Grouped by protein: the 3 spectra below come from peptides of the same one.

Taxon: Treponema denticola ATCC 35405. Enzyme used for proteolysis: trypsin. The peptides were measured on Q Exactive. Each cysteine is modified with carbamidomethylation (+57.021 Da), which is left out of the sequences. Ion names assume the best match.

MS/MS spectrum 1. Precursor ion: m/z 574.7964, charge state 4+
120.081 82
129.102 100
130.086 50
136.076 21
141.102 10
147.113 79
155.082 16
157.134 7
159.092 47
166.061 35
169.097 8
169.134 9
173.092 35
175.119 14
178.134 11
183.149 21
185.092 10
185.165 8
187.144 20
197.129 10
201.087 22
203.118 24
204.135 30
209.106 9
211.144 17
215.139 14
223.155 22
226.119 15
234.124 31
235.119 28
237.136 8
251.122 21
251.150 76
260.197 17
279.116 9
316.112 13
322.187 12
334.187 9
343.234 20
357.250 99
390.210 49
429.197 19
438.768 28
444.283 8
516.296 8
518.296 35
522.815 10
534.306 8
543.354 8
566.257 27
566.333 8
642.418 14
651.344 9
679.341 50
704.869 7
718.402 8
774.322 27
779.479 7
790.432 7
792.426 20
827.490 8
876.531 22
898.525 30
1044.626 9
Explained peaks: 147.113: y1 | 343.234: y3 | 444.283: y4 | 543.354: y5 | 642.418: y6 | 779.479: y7 | 876.531: y8 | 438.768: y8++ | 1044.626: y10 | 522.815: y10++ | 566.333: y11++ | 201.087: b2 | 774.322: b7 | 129.102: y1-H2O | 130.086: y1-NH3 | 173.092: a2 | 334.187: internal PHV | 534.306: internal PHVVT | 120.081: immonium F
What it could be: {"AESDKNEIFMSPAPHVVTPVK": "99%"}

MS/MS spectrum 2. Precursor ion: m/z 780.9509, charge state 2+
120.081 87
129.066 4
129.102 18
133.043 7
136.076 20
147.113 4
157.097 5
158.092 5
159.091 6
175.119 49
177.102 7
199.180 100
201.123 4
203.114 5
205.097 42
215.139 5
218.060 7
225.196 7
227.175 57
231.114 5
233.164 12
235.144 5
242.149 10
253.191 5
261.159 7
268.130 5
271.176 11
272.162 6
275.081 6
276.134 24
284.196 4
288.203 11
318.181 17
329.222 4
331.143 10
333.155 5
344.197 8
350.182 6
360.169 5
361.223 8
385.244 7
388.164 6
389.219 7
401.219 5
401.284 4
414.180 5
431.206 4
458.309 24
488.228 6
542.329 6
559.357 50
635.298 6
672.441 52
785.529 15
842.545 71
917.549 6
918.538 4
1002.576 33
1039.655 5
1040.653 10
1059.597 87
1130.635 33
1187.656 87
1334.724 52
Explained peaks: 175.119: y1 | 288.203: y2 | 401.284: y3 | 458.309: y4 | 559.357: y5 | 672.441: y6 | 785.529: y7 | 842.545: y8 | 1002.576: y9 | 1059.597: y10 | 1130.635: y11 | 1187.656: y12 | 1334.724: y13 | 227.175: b2 | 158.092: y1-NH3 | 271.176: y2-NH3 | 542.329: y5-NH3 | 199.180: a2 | 129.066: internal GA | 177.102: internal FG-CO | 205.097: internal FG | 215.139: internal IT | 218.060: internal GC | 233.164: internal LF-CO | 261.159: internal LF | 272.162: internal ITG | 275.081: internal GCG | 276.134: internal FGA | 284.196: internal GLI | 318.181: internal LFG | 331.143: internal CGL | 333.155: internal FGAG | 385.244: internal GLIT | 388.164: internal GCGL | 389.219: internal LFGA | 120.081: immonium F | 133.043: immonium C(cam)
What it could be: {"LLFGAGCGLITGLIR": "99%"}

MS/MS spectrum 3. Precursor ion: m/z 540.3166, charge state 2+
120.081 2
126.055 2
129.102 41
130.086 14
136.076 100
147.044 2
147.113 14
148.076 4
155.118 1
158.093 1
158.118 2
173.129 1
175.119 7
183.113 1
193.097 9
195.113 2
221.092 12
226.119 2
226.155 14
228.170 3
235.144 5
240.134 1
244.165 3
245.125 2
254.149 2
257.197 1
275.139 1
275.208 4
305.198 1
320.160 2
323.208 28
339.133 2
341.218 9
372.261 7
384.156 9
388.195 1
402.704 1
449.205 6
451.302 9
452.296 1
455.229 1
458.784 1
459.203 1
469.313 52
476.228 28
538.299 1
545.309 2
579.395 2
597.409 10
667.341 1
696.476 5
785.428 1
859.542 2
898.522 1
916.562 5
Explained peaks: 147.113: y1 | 275.208: y2 | 372.261: y3 | 469.313: y4 | 597.409: y5 | 696.476: y6 | 859.542: y7 | 916.562: y8 | 458.784: y8++ | 221.092: b2 | 384.156: b3 | 129.102: y1-H2O | 130.086: y1-NH3 | 257.197: y2-H2O | 451.302: y4-H2O | 193.097: a2 | 195.113: internal PP | 226.155: internal KP | 228.170: internal VK | 320.160: internal GYV | 323.208: internal KPP | 136.076: immonium Y
What it could be: {"YGYVKPPKK": "99%"}

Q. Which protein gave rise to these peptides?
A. Ion-translocating oxidoreductase complex subunit D (nqrB, Q73PG2).

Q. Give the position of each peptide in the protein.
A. AESDKNEIFMSPAPHVVTPVK (2-22), LLFGAGCGLITGLIR (279-293), YGYVKPPKK (324-332).

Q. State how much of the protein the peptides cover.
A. They cover 45 of 338 residues (13%).